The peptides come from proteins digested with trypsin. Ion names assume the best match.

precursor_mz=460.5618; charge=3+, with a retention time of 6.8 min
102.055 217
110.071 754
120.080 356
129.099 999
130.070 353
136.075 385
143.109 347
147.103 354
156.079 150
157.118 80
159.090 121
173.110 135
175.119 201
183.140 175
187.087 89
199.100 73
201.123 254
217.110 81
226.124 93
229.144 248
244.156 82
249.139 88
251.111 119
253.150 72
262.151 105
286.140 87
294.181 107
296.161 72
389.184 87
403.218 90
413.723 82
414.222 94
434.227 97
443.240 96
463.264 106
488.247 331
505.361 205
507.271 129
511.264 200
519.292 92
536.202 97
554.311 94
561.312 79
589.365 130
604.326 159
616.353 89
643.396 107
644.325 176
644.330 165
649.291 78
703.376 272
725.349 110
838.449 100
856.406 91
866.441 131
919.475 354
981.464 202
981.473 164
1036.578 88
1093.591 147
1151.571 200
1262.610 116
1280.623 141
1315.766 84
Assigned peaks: 175.119 y1 | 262.151 y2 | 488.247 y4 | 703.376 y6 | 866.441 y7 | 981.464 y8 | 1151.571 y10 | 1280.623 y11 | 286.140 b3 | 1262.610 y11-H2O | 201.123 a2 | 102.055 imm(E) | 136.075 imm(Y)
First choice: VEGIDYSKPESR, 90%
Modifications: none; Chemical formula: C59H94N16O22; Theoretical neutral mass: 1378.6729 Da; Explained intensity: 24%; Bond coverage: 9 of 11; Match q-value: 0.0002; Measured neutral mass: 1378.664 Da